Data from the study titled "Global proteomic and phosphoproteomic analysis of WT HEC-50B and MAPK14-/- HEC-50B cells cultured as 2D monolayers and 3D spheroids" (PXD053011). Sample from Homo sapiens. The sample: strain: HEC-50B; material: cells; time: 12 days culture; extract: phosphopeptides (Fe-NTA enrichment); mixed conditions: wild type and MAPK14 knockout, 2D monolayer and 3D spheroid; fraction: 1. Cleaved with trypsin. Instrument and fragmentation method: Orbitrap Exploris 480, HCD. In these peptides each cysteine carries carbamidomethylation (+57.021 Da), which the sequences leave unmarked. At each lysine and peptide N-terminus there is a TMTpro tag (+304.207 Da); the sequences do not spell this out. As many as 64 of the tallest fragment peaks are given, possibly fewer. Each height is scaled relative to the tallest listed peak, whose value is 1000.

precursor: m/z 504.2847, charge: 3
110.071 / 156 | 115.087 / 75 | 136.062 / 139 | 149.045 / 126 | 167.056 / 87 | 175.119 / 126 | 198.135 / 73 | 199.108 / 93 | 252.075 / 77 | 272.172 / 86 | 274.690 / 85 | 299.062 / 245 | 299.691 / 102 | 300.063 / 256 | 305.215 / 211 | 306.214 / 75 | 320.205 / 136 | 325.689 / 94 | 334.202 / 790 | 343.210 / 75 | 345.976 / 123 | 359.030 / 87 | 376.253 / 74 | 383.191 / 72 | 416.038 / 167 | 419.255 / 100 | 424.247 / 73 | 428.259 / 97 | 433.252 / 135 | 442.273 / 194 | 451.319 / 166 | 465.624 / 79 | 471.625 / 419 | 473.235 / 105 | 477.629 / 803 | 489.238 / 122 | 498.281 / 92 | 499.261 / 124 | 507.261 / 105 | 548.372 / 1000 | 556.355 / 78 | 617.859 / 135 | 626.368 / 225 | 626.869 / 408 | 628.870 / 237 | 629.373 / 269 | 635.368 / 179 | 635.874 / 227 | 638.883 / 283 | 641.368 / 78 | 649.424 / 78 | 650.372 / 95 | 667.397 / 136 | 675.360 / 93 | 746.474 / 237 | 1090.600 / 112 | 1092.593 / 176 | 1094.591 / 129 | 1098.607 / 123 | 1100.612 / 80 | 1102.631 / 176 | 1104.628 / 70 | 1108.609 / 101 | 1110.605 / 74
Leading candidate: HRS(ph)PTPK [99%]
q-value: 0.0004 | Protein: Serine/arginine repetitive matrix protein 2 (SRRM2, Q9UQ35) | Protein positions: 229-235 | Organism: Homo sapiens
Fragment matches:
  110.071 immonium H
  274.690 y2 2+
  299.691 b2 2+
  305.215 cleaved tag
  334.202 b3-H3PO4 2+
  383.191 b3 2+
  433.252 b5-H3PO4 2+
  442.273 b1
  451.319 y1
  471.625 precursor-H3PO4 3+
  473.235 b5-H2O 2+
  498.281 precursor-H2O 3+
  548.372 y2
  649.424 y3
  667.397 b3-H3PO4
  746.474 y4